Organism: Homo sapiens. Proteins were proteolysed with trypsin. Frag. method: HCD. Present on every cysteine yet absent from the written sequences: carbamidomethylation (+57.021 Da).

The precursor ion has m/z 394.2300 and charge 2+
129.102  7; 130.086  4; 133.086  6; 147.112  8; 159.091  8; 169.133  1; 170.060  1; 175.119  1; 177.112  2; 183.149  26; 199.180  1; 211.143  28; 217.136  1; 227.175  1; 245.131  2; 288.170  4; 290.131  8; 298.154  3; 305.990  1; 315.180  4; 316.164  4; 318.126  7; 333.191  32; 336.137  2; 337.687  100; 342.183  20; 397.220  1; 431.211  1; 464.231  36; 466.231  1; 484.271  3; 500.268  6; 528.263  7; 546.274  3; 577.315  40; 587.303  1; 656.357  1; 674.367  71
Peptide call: IPLMWK (99%)
Modified residues: none; Chemical formula: C39H62N8O7S; Mass error: -1.0 ppm; Intensity explained: 91%; Cleavages seen: 5 of 5
Peak assignments:
129.102  7 [y1-H2O]; 130.086  4 [y1-NH3]; 133.086  6 [n/a]; 147.112  8 [y1]; 159.091  8 [W immonium]; 169.133  1 [n/a]; 170.060  1 [n/a]; 175.119  1 [n/a]; 177.112  2 [n/a]; 183.149  26 [a2]; 199.180  1 [n/a]; 211.143  28 [b2]; 217.136  1 [int. LM-CO]; 227.175  1 [n/a]; 245.131  2 [int. LM]; 288.170  4 [n/a]; 290.131  8 [int. MW-CO]; 298.154  3 [n/a]; 305.990  1 [n/a]; 315.180  4 [y2-H2O]; 316.164  4 [y2-NH3]; 318.126  7 [int. MW]; 333.191  32 [y2]; 336.137  2 [n/a]; 337.687  100 [y5^2]; 342.183  20 [int. PLM]; 397.220  1 [n/a]; 431.211  1 [int. LMW]; 464.231  36 [y3]; 466.231  1 [n/a]; 484.271  3 [n/a]; 500.268  6 [n/a]; 528.263  7 [int. PLMW]; 546.274  3 [n/a]; 577.315  40 [y4]; 587.303  1 [n/a]; 656.357  1 [n/a]; 674.367  71 [y5]